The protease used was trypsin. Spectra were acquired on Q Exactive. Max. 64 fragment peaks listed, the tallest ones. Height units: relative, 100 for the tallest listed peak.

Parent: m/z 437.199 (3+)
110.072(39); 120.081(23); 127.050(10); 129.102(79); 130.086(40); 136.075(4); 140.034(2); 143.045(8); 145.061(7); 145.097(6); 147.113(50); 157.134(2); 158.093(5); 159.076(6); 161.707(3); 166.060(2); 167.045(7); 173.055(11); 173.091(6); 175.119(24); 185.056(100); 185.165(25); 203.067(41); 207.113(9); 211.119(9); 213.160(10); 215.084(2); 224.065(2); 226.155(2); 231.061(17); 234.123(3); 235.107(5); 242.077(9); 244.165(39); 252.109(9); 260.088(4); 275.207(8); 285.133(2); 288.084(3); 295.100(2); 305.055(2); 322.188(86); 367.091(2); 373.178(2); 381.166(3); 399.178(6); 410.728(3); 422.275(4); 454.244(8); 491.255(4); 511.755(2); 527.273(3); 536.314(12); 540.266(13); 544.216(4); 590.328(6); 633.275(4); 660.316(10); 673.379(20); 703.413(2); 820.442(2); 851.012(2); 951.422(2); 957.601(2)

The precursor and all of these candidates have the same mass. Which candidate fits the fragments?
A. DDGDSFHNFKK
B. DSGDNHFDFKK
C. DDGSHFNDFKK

A, that is, DDGDSFHNFKK. b and y ions matched: 12 for A, 5 for B and 7 for C.

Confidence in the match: almost certain
Fragment matches: 147.113 = y1; 275.207 = y2; 422.275 = y3; 536.314 = y4; 673.379 = y5; 820.442 = y6; 410.728 = y6 2+; 454.244 = y7 2+; 511.755 = y8 2+; 540.266 = y9 2+; 231.061 = b2; 288.084 = b3; 129.102 = y1-H2O; 130.086 = y1-NH3; 203.067 = a2; 260.088 = a3; 399.178 = int FHN; 527.273 = int HNFK; 110.072 = immonium H; 120.081 = immonium F